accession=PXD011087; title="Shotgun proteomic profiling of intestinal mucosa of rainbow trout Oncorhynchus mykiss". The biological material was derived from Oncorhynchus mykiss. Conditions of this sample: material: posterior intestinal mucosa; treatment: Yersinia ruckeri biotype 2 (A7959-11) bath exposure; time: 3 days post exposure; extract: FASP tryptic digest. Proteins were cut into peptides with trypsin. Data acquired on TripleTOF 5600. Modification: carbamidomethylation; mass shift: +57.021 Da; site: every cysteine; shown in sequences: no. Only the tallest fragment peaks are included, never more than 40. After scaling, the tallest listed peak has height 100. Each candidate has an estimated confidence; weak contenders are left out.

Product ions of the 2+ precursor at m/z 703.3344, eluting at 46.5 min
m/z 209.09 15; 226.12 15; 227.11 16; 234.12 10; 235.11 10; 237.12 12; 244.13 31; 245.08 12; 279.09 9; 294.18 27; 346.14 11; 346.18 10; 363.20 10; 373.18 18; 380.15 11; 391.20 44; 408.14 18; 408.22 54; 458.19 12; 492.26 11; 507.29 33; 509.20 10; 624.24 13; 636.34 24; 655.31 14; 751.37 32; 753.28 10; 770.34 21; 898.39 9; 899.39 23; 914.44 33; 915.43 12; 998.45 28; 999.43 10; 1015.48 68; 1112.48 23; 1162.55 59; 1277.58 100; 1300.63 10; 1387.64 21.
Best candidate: KDFTYDEVNFK
Reliability: 99%
Calculated mass: 1404.6561 Da
Share of listed intensity explained: 78%
Bonds covered: 9 of 10
Stretches of unproven order: F10-K11
Annotated peaks: 226.12 [b2-H2O], 227.11 [b2-NH3], 244.13 [b2], 294.18 [y2], 363.20 [a3], 373.18 [b3-H2O], 380.15 [internal TYD], 391.20 [b3], 408.14 [internal YDE], 408.22 [y3], 492.26 [b4], 507.29 [y4], 636.34 [y5], 655.31 [b5], 751.37 [y6], 770.34 [b6], 899.39 [b7], 914.44 [y7], 998.45 [b8], 1015.48 [y8], 1112.48 [b9], 1162.55 [y9], 1277.58 [y10]